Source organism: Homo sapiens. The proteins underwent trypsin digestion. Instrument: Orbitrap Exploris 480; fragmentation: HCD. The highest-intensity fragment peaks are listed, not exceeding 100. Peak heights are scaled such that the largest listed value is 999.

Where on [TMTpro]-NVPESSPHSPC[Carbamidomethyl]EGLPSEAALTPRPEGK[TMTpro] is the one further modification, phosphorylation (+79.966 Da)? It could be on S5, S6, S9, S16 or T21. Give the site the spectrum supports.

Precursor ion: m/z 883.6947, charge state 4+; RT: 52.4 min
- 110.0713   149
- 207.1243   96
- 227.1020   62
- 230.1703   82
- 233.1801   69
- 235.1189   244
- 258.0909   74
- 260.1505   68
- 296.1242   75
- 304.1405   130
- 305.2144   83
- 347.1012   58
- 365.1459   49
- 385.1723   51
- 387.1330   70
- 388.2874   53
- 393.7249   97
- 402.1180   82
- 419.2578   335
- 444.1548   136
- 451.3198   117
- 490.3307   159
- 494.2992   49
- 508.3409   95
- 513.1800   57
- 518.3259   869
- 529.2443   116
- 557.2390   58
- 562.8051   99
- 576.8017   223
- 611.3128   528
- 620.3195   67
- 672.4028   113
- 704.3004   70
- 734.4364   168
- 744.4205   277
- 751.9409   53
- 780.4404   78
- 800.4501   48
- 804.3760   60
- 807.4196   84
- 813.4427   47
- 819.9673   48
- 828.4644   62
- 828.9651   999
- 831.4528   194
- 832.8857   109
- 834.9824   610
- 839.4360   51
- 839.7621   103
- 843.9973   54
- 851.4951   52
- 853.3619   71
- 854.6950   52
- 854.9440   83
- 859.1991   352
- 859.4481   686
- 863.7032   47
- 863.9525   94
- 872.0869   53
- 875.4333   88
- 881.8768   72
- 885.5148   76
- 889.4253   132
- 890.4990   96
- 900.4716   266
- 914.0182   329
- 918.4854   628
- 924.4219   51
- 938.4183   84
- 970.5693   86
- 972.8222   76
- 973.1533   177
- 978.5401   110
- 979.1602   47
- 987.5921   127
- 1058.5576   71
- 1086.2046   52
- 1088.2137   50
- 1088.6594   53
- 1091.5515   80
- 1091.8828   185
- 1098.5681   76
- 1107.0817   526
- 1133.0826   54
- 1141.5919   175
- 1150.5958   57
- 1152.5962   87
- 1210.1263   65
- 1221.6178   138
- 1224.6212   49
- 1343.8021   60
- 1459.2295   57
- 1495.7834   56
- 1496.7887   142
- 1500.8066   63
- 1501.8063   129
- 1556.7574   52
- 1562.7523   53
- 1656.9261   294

The modification lies on S9, hence [TMTpro]-NVPESSPHS[Phospho]PC[Carbamidomethyl]EGLPSEAALTPRPEGK[TMTpro]. Localization to S9 is in line with b8++ at 576.8017, b6 at 918.4854 and b8 at 1152.5962; localization to S6 is not. There is a fit between b8++ at 576.8017, b5 at 831.4528 and b6 at 918.4854 and S9, and none between b8++ at 576.8017, b5 at 831.4528 and b6 at 918.4854 and S5. Putting the modification on S9 matches y13++ at 828.9651, y15++ at 914.0182 and y18++ at 1107.0817; putting it on S16 does not.

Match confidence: near certain, 99%
Assignments: H immonium (110.0713), int. PH-CO (207.1243), int. PE (227.1020), int. PH (235.1189), int. PC[Carbamidomethyl] (258.0909), intact tag (305.2144), int. C[Carbamidomethyl]EG (347.1012), int. PSEA (385.1723), int. PC[Carbamidomethyl]E (387.1330), int. PHS[Phospho] (402.1180), b1 (419.2578), int. PC[Carbamidomethyl]EG (444.1548), y1 (451.3198), a2 (490.3307), y6++ (494.2992), y2 (508.3409), b2 (518.3259), int. PC[Carbamidomethyl]EGL (557.2390), b8++ (576.8017), b9-H3PO4++ (611.3128), y10++ (672.4028), y4 (734.4364), b4 (744.4205), y12++ (780.4404), b12-H3PO4++ (804.3760), b5-H2O (813.4427), y13-H2O++ (819.9673), y13++ (828.9651), b5 (831.4528), b13-H3PO4++ (832.8857), b12++ (853.3619), prec-H3PO4++++ (859.1991), prec-H3PO4++++ 13C (859.4481), y21+++ (872.0869), b13++ (881.8768), y14++ (885.5148), b14-H3PO4++ (889.4253), b6-H2O (900.4716), y15++ (914.0182), b6 (918.4854), b14++ (938.4183), y6-NH3 (970.5693), y16++ (978.5401), y6 (987.5921), y17++ (1058.5576), y18-NH3++ (1098.5681), y18++ (1107.0817), y19-H3PO4++ (1141.5919), b8 (1152.5962), y20-H3PO4++ (1210.1263), b9-H3PO4 (1221.6178), y10 (1343.8021), y13 (1656.9261)